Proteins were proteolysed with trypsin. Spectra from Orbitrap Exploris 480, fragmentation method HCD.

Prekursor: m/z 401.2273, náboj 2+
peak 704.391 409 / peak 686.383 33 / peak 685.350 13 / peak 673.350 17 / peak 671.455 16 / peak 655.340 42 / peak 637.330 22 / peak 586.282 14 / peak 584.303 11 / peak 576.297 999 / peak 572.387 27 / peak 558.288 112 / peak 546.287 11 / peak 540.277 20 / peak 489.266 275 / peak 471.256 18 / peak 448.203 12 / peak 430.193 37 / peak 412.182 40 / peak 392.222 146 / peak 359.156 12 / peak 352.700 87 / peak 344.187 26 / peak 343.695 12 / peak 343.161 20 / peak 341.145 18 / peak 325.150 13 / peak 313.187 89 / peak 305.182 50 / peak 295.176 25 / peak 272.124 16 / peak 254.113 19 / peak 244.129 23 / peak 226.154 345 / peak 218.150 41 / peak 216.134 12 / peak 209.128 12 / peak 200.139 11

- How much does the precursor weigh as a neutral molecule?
  By the relation M = (m/z − 1.00728) × 2, M is 800.440 Da.

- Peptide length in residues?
  8 residues.

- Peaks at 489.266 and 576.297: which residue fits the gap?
  Peak-to-peak difference 87.031; matches serine (S), residue mass 87.032.

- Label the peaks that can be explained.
  200.139: y2-H2O+, 209.128: b2-NH3+, 216.134: KS internal, 218.150: y2+, 226.154: b2+, 254.113: SPS-H2O internal, 272.124: SPS internal, 295.176: b3-H2O+, 305.182: y3+, 313.187: b3+, 343.161: PSSA internal, 343.695: y7-H2O++, 344.187: y7-NH3++, 352.700: y7++, 359.156: SPSS internal, 392.222: p-H2O++, 471.256: y5-H2O+, 489.266: y5+, 558.288: y6-H2O+, 576.297: y6+, 584.303: b6+, 637.330: b7-H2O+, 655.340: b7+, 686.383: y7-H2O+, 704.391: y7+

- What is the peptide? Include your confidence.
  PKSPSSAK
Confidence: confident

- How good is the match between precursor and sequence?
  Compared with the calculated m/z (401.2269), the error amounts to +1.0 ppm.

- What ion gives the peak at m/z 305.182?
  m/z 305.182 is assigned as y3+, that is, the last 3 residues (SAK), charge 1+.

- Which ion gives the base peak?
  The ion y6+ accounts for m/z 576.297: the last 6 residues (SPSSAK), charge 1+.